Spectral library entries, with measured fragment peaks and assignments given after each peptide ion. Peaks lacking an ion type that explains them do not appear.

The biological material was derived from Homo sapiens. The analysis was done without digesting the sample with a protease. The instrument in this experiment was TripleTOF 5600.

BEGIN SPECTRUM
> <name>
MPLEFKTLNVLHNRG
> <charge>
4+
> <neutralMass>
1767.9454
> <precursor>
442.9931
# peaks
mz=104.0540 int=46 = imm(M)
mz=110.0720 int=17 = imm(H)
mz=120.0820 int=14 = imm(F)
mz=276.1730 int=11 = internal FK
mz=346.1850 int=22 = y3
mz=466.2190 int=12 = y4-17
mz=483.2370 int=100 = y4
mz=506.2600 int=11 = internal EFKT
mz=512.2800 int=14 = y9^2
mz=514.2860 int=14 = y13^3
mz=546.6420 int=100 = y14^3
mz=576.3360 int=13 = y10^2
mz=596.3320 int=46 = y5
mz=649.8730 int=22 = y11^2
mz=695.4020 int=11 = y6
mz=714.3850 int=15 = y12^2
mz=809.4340 int=46 = y7
mz=819.4660 int=19 = y14^2
mz=922.5180 int=28 = y8
mz=943.5120 int=14 = b8-17
mz=1023.5730 int=21 = y9
mz=1133.6630 int=10 = y10-18
mz=1173.6450 int=13 = b10
mz=1298.7531 int=11 = y11
mz=1409.7750 int=19 = y12-18
mz=1427.7791 int=21 = y12
mz=1540.8879 int=17 = y13
END SPECTRUM
ID confidence: secure